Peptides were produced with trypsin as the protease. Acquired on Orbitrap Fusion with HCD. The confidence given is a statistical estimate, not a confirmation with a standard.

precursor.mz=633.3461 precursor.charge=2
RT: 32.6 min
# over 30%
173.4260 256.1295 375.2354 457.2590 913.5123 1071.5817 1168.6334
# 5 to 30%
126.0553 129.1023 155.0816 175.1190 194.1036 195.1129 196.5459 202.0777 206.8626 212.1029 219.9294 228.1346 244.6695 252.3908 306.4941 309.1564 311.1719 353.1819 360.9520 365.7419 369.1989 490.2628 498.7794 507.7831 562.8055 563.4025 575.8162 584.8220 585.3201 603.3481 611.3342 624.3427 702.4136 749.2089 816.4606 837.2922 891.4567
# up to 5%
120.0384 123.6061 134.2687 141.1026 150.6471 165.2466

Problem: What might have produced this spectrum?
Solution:
  PPGTPNVIDVTR	confident, 99%

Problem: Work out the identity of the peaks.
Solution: 155.0816 -> internal-PG; 175.1190 -> y1; 195.1129 -> b2; 212.1029 -> internal-PN; 256.1295 -> internal-PGT; 311.1719 -> internal-PNV; 353.1819 -> b4; 375.2354 -> y3; 457.2590 -> y8++; 490.2628 -> y4; 498.7794 -> y9-H2O++; 507.7831 -> y9++; 575.8162 -> y11-H2O++; 584.8220 -> y11++; 585.3201 -> y11++ M+1; 603.3481 -> y5; 624.3427 -> parent-H2O++; 702.4136 -> y6; 816.4606 -> y7; 891.4567 -> b9; 913.5123 -> y8; 1071.5817 -> y10; 1168.6334 -> y11